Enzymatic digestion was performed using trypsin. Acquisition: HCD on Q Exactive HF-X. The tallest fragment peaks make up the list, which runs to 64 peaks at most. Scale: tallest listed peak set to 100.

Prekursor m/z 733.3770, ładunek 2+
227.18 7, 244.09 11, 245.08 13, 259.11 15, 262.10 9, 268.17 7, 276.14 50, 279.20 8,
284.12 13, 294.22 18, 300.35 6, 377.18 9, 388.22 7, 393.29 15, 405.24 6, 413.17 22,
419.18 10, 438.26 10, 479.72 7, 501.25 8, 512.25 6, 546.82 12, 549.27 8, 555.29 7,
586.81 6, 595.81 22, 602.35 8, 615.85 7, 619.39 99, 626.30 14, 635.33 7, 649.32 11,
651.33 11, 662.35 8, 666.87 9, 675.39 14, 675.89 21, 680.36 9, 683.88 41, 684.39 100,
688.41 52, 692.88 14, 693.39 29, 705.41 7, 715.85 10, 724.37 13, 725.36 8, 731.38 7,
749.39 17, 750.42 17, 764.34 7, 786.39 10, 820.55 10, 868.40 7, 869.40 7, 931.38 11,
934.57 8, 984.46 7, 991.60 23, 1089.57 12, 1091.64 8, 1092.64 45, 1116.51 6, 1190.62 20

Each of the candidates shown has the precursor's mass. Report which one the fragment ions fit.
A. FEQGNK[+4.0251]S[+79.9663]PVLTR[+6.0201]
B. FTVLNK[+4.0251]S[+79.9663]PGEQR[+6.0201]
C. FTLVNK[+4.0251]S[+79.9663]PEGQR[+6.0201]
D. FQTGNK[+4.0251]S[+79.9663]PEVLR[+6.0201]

D, sequence FQTGNK[+4.0251]S[+79.9663]PEVLR[+6.0201].

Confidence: confident
Peak labels:
precursor-H3PO4++ 684.39
y5 619.39
y6-H3PO4 688.41
b2 276.14
y10-H3PO4 1092.64
y9-H3PO4 991.60
y10++ 595.81
y10 1190.62
y2 294.22
b7-H3PO4 749.39
b2-NH3 259.11
y3 393.29
precursor-H2O++ 724.37
y10-H3PO4++ 546.82
y9 1089.57
y11-NH3++ 651.33
y6 786.39
b6 680.36
b3 377.18
y8-H3PO4 934.57
b6-H2O 662.35
y10-H2O++ 586.81
internal TGNK[+4.0251] 405.24